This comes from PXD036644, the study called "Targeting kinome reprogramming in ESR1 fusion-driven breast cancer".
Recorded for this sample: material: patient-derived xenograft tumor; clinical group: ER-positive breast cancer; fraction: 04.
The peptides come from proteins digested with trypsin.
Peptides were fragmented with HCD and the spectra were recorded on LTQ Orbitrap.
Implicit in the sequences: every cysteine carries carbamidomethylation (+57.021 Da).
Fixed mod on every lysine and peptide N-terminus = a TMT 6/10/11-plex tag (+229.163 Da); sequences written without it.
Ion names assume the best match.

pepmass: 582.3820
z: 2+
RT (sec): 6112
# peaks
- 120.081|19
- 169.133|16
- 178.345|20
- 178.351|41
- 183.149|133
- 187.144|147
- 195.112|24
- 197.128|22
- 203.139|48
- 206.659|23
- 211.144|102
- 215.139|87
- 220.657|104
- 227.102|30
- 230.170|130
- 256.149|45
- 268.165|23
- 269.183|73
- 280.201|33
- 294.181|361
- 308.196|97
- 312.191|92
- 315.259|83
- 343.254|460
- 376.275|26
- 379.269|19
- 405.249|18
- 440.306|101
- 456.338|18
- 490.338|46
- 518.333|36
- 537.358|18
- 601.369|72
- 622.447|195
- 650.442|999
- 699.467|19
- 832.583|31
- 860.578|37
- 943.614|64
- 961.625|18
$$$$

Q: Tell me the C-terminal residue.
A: Alanine [A].

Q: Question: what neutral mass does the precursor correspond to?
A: The expression (m/z − 1.00728) × 2 evaluates to 1162.749 Da.

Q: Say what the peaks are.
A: 203.139 = y2 +LA, 343.254 = b1 +L, 440.306 = b2 +P, 537.358 = b3 +P, 650.442 = b4 +L, 860.578 = b6 +PL, 961.625 = b7 +T, 943.614 = b7-H2O, 315.259 = a1, 622.447 = a4, 832.583 = a6, 183.149 = int PL-CO, 187.144 = int LT-CO, 195.112 = int PP, 197.128 = int LT-H2O, 211.144 = int PL, 215.139 = int LT, 294.181 = int PLT-H2O, 308.196 = int PPL, 312.191 = int PLT, 405.249 = int PPLP, 518.333 = int PPLPL, 230.170 = tag ion

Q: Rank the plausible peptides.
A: LPPLPLTLA - very strong